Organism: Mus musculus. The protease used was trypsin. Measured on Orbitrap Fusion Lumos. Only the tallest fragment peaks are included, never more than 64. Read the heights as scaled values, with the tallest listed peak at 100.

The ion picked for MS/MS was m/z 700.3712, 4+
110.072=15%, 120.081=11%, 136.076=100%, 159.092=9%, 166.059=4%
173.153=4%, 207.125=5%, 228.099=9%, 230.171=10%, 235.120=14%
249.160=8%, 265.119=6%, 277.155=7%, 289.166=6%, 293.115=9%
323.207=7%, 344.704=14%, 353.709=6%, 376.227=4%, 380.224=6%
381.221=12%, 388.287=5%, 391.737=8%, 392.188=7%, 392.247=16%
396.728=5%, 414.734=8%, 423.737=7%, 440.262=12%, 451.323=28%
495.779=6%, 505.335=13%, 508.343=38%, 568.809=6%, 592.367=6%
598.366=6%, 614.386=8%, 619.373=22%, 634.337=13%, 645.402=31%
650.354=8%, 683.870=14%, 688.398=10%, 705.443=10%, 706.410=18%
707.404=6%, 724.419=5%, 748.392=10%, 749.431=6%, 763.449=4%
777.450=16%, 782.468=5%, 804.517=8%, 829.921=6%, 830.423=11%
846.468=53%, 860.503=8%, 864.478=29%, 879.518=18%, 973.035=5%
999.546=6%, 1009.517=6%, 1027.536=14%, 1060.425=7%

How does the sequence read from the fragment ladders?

The precursor, m/z 700.3712 with charge state 4+, has neutral mass 2797.456 Da.

y ions read from the C-terminal end; the starting point is water plus a proton (19.018):
y1 451.323: +432.305 = K(+304.21)
y2 508.343: +57.020 = G
y3 645.402: +137.059 = H
y4 782.468: +137.066 = H
y5 879.518: +97.050 = P
Mass difference, last y ion to MH+: 1918.94 = a gap, not read here

The b ladder begins at 1.007 (a proton) and is read from the N-terminus:
b1 392.247: +391.240 = S with the terminal +304.21
b2 505.335: +113.088 = L/I
b3 619.373: +114.038 = N
b4 706.410: +87.037 = S
b5 777.450: +71.040 = A
b6 864.478: +87.028 = S
b7 1027.536: +163.058 = Y

Given the precursor mass, the b ion at 1027.536 and the y ion at 879.518 break bonds that are 892.42 apart: a gap, not read here

Sequence with mass gaps: [TMTpro]-SLNSASY{892.42}PHHGK[TMTpro]. Read L as L or I.

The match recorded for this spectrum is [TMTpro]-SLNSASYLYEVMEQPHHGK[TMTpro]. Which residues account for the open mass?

LYEVMEQ accounts for the 892.42 gap (calc. 892.400).
Total: 2797.435 Da calculated, 2797.456 Da from the precursor.

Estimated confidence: very high
Assignments:
136.076: imm. Y
846.468: b_6-H2O
508.343: y_2
645.402: y_3
864.478: b_6
451.323: y_1
619.373: b_3
706.410: b_4
879.518: y_5
392.247: b_1
777.450: b_5
110.072: imm. H
1027.536: b_7
683.870: y_9^2+
235.120: internal PH
505.335: b_2
634.337: y_8^2+
440.262: y_5^2+
830.423: y_11^2+ M+1
688.398: b_4-H2O
748.392: y_10^2+
293.115: internal YE
391.737: y_4^2+
249.160: internal YL-CO
323.207: y_3^2+
277.155: internal YL
1009.517: b_7-H2O
495.779: y_6-NH3^2+
265.119: internal YE-CO
568.809: y_7^2+
999.546: a_7
829.921: y_11^2+
782.468: y_4
207.125: internal PH-CO